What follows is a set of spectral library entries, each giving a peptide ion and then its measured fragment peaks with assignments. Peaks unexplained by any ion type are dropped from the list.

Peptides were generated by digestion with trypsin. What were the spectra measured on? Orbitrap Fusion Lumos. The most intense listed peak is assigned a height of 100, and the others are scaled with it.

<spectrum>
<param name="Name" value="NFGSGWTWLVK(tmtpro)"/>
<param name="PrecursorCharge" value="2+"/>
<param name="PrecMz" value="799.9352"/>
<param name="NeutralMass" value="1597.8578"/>
<mz>1193.700 1136.679 950.598 849.551 750.319 663.471 632.244 550.388 451.320 446.165 401.217 388.160 331.140 319.139 305.214 288.134 262.118 245.092 234.123</mz>
<intensity>4 4 33 39 4 54 4 75 100 4 3 4 5 7 9 8 19 3 15</intensity>
<annotation>"y7+" "y6+" "y5+" "y4+" "b7+" "y3+" "b6-NH3+" "y2+" "y1+" "b5-NH3+" "internal TWL" "b4-H2O+" "internal SGW" "b3+" "intact tag" "internal WT" "b2+" "b2-NH3+" "a2+"</annotation>
</spectrum>
Confidence: 99%

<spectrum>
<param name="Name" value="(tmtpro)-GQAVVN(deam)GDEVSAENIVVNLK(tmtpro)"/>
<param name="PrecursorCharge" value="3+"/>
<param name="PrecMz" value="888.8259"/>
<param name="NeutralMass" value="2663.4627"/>
<mz>1675.802 1561.760 1433.719 1432.713 1361.685 1343.669 1274.650 1246.657 1175.581 1103.708 1046.541 989.665 931.514 876.580 874.491 859.555 777.513 759.465 678.445 660.397 632.402 564.402 561.330 490.293 451.319 417.123 402.160 387.149 357.175 327.201 315.128 305.213 288.118 288.082 245.076 244.092 228.133 226.081 200.138</mz>
<intensity>3 3 4 4 8 4 30 3 30 5 13 5 10 47 16 5 56 100 58 87 6 27 27 10 62 19 11 7 4 5 5 6 6 8 5 8 5 3 5</intensity>
<annotation>"b14+" "b13+" "b12+ M+1" "b12+" "b11+" "b11-H2O+" "b10+" "a10+" "b9+" "y7+" "b8+" "y6+" "b7+" "y5+" "b6+" "y5-NH3+" "y4+" "b5+" "y3+" "b4+" "a4+" "y2+" "b3+" "b2+" "y1+" "internal N(deam)GDE" "internal SAEN" "internal VN(deam)GD" "internal ENI" "internal NIV" "internal AEN" "intact tag" "internal SAE" "internal N(deam)GD" "internal DE" "internal EN" "internal NI" "internal EN-H2O" "internal NI-CO"</annotation>
</spectrum>
Confidence: 99%

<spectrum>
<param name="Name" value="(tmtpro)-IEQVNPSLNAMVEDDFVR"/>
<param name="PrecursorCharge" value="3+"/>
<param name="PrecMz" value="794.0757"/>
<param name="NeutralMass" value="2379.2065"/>
<mz>888.510 879.419 780.352 774.465 675.396 547.341 536.281 421.252 418.297 175.118</mz>
<intensity>87 39 16 49 100 35 18 18 29 20</intensity>
<annotation>"b5+" "y7+" "y6+" "b4+" "b3+" "b2+" "y4+" "y3+" "b1+" "y1+"</annotation>
</spectrum>
Confidence: 85%